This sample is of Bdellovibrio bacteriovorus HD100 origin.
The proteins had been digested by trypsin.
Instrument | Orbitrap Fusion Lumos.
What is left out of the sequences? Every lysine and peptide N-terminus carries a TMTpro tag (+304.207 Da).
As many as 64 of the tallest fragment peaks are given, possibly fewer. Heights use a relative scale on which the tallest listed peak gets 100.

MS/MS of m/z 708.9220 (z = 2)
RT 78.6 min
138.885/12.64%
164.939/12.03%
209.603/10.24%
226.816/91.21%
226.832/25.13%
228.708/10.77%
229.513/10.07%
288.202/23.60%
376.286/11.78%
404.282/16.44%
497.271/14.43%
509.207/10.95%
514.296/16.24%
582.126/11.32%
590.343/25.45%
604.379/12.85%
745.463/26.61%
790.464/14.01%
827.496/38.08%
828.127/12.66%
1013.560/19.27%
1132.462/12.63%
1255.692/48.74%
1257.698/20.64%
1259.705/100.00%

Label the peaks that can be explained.
288.202 = y2 +LR, 514.296 = y4 +PE, 827.496 = y7 +ISL, 1013.560 = y9 +AD, 404.282 = b1 +V, 590.343 = b3 +AD, 790.464 = b5 +IS, 497.271 = y4-NH3, 376.286 = a1

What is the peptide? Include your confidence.
VADISLPELR (confident)

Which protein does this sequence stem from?
Uncharacterized protein (Bd1515, Q6MMV8), residues 82 to 91.

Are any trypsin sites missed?
Count: 0.

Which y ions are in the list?
y2, y4, y7 and y9.

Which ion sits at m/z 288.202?
The peak at m/z 288.202 comes from y2, that is, the last 2 residues (LR), charge 1+.